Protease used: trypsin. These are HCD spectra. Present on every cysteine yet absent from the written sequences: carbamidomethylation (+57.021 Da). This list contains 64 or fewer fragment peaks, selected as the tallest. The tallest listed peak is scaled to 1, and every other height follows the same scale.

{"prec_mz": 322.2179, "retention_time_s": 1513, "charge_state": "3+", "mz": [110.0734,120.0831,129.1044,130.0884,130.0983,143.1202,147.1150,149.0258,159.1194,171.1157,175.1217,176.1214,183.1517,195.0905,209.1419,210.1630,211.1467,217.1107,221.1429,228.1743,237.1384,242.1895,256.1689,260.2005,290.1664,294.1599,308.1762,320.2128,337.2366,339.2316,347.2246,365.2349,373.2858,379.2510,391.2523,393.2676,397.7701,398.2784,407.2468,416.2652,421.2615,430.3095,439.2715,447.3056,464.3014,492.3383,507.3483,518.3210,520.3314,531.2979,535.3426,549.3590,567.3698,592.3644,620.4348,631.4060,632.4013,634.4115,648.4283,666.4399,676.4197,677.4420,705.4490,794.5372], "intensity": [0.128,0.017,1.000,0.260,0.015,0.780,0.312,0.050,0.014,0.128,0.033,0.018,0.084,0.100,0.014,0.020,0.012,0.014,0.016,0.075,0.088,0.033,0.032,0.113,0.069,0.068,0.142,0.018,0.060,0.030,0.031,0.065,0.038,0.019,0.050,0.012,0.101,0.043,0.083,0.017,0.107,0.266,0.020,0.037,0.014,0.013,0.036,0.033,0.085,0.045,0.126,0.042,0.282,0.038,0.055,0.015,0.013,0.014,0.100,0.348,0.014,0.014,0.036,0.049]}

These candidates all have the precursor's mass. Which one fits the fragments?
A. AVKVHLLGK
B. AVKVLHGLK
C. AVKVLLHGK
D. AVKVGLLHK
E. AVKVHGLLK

E: AVKVHGLLK. The b and y ion matches total 11 for A, 11 for B, 8 for C, 8 for D and 14 for E.

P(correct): 0.99
Matched peaks: y1-H2O = 129.10, a2 = 143.12, y6 = 666.44, y1 = 147.12, y5 = 567.37, y4 = 430.31, y1-NH3 = 130.09, int HGL = 308.18, b2 = 171.12, imm H = 110.07, b5 = 535.34, y2 = 260.20, int HGLL = 421.26, y7^2 = 397.77, int HG = 195.09, int VH = 237.14, int VHGL = 407.25, int VK = 228.17, int VHG = 294.16, int KVH = 365.23, y7 = 794.54, b4 = 398.28, y3 = 373.29, b6 = 592.36, y8^2 = 447.31, b7 = 705.45, a5 = 507.35, b5-NH3 = 518.32, y2-H2O = 242.19, int VH-CO = 209.14, int VKVH = 464.30